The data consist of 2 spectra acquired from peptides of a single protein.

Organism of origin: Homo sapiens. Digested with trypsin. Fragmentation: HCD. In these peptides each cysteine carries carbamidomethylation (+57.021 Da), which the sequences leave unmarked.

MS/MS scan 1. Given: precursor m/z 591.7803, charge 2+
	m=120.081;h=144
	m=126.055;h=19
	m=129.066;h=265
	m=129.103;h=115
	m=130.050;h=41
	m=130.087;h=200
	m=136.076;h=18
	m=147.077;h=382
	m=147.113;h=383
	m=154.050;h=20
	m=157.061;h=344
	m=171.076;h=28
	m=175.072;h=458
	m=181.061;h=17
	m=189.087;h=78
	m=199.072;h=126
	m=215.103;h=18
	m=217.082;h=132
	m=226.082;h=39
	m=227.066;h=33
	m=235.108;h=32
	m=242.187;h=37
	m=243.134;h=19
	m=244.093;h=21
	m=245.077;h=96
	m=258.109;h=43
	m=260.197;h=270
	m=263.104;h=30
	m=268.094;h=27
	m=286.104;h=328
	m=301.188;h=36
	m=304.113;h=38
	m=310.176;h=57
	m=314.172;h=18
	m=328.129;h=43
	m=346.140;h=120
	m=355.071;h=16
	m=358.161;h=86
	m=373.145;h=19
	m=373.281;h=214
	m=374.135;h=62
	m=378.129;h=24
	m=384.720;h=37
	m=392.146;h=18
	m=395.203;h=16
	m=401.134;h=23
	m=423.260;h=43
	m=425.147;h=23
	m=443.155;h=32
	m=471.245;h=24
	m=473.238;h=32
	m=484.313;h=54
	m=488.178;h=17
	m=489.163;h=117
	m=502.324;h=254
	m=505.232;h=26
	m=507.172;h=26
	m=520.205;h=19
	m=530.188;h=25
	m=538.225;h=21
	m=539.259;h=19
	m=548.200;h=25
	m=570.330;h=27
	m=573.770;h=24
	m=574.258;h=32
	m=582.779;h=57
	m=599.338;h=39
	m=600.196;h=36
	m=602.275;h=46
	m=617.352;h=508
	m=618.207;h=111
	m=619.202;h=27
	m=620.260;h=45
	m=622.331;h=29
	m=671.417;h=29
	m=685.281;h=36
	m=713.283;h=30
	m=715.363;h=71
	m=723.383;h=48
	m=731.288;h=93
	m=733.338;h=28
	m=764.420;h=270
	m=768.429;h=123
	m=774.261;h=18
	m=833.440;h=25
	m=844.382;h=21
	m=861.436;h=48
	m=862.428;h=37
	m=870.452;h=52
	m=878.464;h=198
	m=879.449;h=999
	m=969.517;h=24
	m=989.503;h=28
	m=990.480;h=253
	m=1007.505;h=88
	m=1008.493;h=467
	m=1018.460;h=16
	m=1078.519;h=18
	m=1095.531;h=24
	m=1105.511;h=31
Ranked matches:
1) SSEN(+0.98)FDELLK | 0.99
Fragment assignments:
  120.08 immonium F
  129.10 y1-H2O
  130.09 y1-NH3
  147.08 a2
  147.11 y1
  157.06 b2-H2O
  175.07 b2
  189.09 int SE-CO
  199.07 int SE-H2O
  217.08 int SE
  227.07 int EN(+0.98)-H2O
  235.11 int N(+0.98)F-CO
  242.19 y2-H2O
  243.13 int EL
  245.08 int EN(+0.98)
  260.20 y2
  263.10 int N(+0.98)F
  286.10 b3-H2O
  304.11 b3
  358.16 int DEL
  373.28 y3
  374.14 int EN(+0.98)F-H2O
  378.13 int N(+0.98)FD
  392.15 int EN(+0.98)F
  401.13 b4-H2O
  471.25 int DELL
  484.31 y4-H2O
  502.32 y4
  505.23 int FDEL
  507.17 int EN(+0.98)FD
  539.26 y9-H2O^2
  548.20 b5-H2O
  582.78 precursor-H2O^2
  599.34 y5-H2O
  617.35 y5
  764.42 y6
  861.44 y7-H2O
  862.43 y7-NH3
  879.45 y7
  990.48 y8-H2O
  1008.49 y8
  1095.53 y9

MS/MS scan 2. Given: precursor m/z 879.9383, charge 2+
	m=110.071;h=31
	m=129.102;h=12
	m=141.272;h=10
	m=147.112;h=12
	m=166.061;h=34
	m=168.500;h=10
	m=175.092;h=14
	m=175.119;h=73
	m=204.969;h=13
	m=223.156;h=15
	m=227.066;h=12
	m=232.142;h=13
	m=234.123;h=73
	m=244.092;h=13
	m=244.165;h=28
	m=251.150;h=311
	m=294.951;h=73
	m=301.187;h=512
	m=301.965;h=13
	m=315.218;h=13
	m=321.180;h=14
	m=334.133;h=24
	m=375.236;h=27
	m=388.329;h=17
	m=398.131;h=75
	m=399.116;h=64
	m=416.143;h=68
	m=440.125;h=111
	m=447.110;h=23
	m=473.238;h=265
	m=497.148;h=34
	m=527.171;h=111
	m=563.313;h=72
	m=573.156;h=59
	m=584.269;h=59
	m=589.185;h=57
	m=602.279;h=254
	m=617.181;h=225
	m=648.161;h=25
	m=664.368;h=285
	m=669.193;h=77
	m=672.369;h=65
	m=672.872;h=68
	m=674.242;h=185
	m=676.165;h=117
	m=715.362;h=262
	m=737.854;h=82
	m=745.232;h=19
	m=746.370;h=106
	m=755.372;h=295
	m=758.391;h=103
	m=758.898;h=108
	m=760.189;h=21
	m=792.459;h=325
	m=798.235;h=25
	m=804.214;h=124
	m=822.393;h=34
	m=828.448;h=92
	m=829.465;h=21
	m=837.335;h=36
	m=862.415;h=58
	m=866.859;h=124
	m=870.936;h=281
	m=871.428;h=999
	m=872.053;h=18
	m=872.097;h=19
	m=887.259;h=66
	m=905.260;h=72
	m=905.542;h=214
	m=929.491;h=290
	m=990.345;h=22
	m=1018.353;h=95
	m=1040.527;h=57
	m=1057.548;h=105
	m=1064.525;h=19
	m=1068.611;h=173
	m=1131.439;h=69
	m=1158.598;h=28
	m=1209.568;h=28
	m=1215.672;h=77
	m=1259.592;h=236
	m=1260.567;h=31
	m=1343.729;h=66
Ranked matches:
1) QDGDQFYIKTSTTVR | 0.99
Fragment assignments:
  175.12 y1
  227.07 b2-NH3
  244.09 b2
  375.24 y3
  398.13 b4-H2O
  399.12 b4-NH3
  416.14 b4
  527.17 b5-NH3
  563.31 y5
  664.37 y6
  672.37 y11^2
  672.87 y11^2 M+1
  674.24 b6-NH3
  758.39 y13^2
  758.90 y13^2 M+1
  792.46 y7
  870.94 precursor-H2O^2
  871.43 precursor-NH3^2
  905.54 y8
  1068.61 y9
  1215.67 y10
  1343.73 y11

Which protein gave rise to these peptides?
Cellular retinoic acid-binding protein 1 (CRABP1, P29762).

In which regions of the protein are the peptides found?
SSENFDELLK (12-21), QDGDQFYIKTSTTVR (46-60).

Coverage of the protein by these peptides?
They cover 25 of 137 residues (18%).